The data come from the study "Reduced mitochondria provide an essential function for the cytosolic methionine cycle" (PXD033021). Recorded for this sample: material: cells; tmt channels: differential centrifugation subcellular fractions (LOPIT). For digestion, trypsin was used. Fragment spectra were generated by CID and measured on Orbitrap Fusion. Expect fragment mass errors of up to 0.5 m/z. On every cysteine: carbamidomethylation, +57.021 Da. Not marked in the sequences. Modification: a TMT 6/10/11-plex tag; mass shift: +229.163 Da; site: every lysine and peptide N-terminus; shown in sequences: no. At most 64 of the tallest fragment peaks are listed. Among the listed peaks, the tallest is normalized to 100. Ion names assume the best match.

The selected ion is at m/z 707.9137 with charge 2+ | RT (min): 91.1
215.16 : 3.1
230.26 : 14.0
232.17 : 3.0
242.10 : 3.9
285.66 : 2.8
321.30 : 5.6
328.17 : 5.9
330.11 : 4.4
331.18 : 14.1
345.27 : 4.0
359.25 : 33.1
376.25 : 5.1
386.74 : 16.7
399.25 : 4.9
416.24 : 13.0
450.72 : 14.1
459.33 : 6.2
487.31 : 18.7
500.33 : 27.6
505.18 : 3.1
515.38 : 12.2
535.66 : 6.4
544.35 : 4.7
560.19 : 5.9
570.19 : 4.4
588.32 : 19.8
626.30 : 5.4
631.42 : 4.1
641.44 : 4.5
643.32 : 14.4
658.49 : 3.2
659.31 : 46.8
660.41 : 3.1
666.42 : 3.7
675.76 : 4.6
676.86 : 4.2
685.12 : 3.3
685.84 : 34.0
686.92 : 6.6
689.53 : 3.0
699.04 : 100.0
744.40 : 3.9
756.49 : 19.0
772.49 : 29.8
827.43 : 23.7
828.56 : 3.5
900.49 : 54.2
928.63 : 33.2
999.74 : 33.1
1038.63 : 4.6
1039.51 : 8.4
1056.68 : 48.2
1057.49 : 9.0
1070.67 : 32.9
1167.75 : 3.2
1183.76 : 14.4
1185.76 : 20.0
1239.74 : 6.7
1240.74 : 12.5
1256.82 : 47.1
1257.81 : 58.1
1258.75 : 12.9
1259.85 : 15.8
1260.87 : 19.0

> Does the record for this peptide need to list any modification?
No reportable modification.

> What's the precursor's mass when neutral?
In daltons, 1413.813, from (m/z − 1.00728) × 2.

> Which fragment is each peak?
215.16: y2-NH3, 232.17: y2, 328.17: y3-NH3, 331.18: a1, 345.27: y3, 359.25: b1, 399.25: y4-NH3, 416.24: y4, 459.33: a2, 487.31: b2, 515.38: y5, 588.32: b3, 626.30: y6-NH3, 631.42: a4, 641.44: b4-H2O, 643.32: y6, 659.31: b4, 660.41: b4 isotope, 699.04: precursor-H2O++, 744.40: a5, 756.49: y7, 772.49: b5, 827.43: y8, 828.56: y8 isotope, 900.49: b6, 928.63: y9, 999.74: b7, 1038.63: y10-H2O, 1056.68: y10, 1057.49: y10 isotope, 1070.67: b8, 1183.76: b9, 1240.74: b10

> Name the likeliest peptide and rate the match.
EQTALQVALGR
Assignment confidence: 99%

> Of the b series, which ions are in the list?
b1, b2, b3, b4, b5, b6, b7, b8, b9 and b10.

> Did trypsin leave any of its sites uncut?
The peptide contains none.

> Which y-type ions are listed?
y2, y3, y4, y5, y6, y7, y8, y9 and y10.